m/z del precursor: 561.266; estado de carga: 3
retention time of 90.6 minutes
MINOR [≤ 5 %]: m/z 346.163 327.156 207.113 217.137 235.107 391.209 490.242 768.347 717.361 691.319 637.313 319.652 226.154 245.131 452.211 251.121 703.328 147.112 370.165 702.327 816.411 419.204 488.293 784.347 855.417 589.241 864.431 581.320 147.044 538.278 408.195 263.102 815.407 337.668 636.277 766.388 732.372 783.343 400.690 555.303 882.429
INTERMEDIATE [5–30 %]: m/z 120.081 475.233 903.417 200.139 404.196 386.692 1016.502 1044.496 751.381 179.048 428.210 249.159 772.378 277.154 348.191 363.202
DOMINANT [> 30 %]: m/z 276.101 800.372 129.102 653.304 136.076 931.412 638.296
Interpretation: YARFDFMLYAKPC[+57.0215]
ID confidence: almost certain, 99%
Molecular formula: C79H112N18O19S2
Calculated monoisotopic mass: 1680.7793 Da
Share of listed intensity explained: 82%
Cleavages seen: 11 of 12
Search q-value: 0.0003
Peptide ends: one end was not made by the enzyme
Matched peaks: 276.101 [y2], 800.372 [b6], 653.304 [b5], 136.076 [imm. Y], 931.412 [b7], 638.296 [y5], 120.081 [imm. F], 475.233 [y4], 903.417 [a7], 200.139 [int(AK)], 404.196 [y3], 1016.502 [a8], 1044.496 [b8], 751.381 [y6], 179.048 [y1], 249.159 [int(LY-CO)], 772.378 [a6], 277.154 [int(LY)], 348.191 [int(LYA)], 363.202 [int(YAK)], 327.156 [b5++], 207.113 [a2], 217.137 [int(ML-CO)], 235.107 [b2], 391.209 [b3], 490.242 [int(ARFD)], 319.652 [y5++], 226.154 [int(KP)], 245.131 [int(ML)], 419.204 [int(RFD)], 538.278 [b4], 408.195 [int(MLY)], 263.102 [int(FD)], 636.277 [b5-NH3], 783.343 [b6-NH3], 400.690 [b6++], 882.429 [y7]

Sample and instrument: The protein sample was treated with trypsin for digestion. The measurements used Orbitrap Exploris 480 as the mass spectrometer and HCD for fragmentation.